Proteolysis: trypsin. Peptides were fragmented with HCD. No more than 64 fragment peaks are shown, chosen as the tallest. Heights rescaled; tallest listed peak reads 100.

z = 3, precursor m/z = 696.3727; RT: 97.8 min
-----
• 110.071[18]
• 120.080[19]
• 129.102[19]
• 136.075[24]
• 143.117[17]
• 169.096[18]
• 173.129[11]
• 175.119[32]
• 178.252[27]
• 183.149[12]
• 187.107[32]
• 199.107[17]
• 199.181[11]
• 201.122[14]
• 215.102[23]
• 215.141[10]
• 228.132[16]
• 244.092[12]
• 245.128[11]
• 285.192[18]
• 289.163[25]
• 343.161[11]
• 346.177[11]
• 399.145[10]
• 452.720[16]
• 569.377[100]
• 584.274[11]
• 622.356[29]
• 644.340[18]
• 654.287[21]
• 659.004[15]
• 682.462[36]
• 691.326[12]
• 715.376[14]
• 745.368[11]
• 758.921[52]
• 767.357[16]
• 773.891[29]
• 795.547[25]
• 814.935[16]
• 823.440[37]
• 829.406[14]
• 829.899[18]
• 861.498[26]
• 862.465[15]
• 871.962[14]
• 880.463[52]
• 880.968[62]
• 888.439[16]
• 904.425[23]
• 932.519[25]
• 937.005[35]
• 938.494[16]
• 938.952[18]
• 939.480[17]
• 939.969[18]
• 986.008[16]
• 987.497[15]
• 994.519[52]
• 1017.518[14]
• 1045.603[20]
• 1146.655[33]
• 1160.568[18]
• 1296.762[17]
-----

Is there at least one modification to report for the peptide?
No, nothing to report.

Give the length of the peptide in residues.
18 residues.

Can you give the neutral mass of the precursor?
2086.096 Da. Working: subtract the proton mass 1.00728 from the m/z, then multiply by 3.

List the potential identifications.
VDLNEGYEEDKLLPLALR
Match probability: 99%

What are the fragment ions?
175.12 -> y1+; 569.38 -> y5+; 285.19 -> y5++; 682.46 -> y6+; 795.55 -> y7+; 1296.76 -> y11+; 758.92 -> y13++; 823.44 -> y14++; 880.46 -> y15++; 937.01 -> y16++; 994.52 -> y17++; 215.10 -> b2+; 814.94 -> y14-NH3++; 986.01 -> y17-NH3++; 187.11 -> a2+; 228.13 -> internal LN; 244.09 -> internal NE; 343.16 -> internal DLN; 136.08 -> imm. Y; 880.97 -> y15++ isotope

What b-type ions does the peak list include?
b2.

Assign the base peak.
The signal at m/z 569.377 is annotated y5+: the last 5 residues (PLALR), charge 1+.

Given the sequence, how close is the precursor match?
With a calculated m/z of 696.3722, the error comes to +0.8 ppm.